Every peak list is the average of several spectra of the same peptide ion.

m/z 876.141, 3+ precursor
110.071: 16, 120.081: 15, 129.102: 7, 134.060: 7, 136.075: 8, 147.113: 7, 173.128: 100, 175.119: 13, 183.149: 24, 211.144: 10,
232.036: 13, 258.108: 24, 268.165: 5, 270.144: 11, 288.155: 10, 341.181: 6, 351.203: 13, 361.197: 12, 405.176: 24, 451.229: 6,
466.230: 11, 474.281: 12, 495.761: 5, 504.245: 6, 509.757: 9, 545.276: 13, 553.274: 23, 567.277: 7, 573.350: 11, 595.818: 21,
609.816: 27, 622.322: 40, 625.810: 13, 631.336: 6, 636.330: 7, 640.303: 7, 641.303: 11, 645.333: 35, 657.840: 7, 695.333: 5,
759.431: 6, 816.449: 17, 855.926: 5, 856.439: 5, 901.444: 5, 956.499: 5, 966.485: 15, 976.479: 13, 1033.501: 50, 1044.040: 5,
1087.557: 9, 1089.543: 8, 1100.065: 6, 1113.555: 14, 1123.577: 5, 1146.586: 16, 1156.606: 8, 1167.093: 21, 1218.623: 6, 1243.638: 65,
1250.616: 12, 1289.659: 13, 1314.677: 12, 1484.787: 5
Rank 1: VKSISASGHKFGLAPLGC[+57.0215]GWVIWR [99%]
Formula: C122H188N34O29S | Calculated monoisotopic mass: 2625.4002 Da | Share of listed intensity explained: 38% | Backbone bonds with an ion: 14 of 23 | Order not shown by the fragments: V1-S3, S5-F11, G12-L13
Assigned peaks:
y1	175.119
y2	361.197
y3	474.281
y4	573.350
y5	759.431
y6	816.449
y7	976.479
y8	1033.501
y9	1146.586
y10	1243.638
y10++	622.322
y11	1314.677
y11++	657.840
y13	1484.787
y20++	1100.065
y21++	1156.606
b2-NH3	211.144
int. PLG	268.165
int. SIS-H2O	270.144
int. SIS	288.155
immonium H	110.071
immonium F	120.081

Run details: The biological source of the sample is Escherichia coli. Note that fragmentation was by HCD.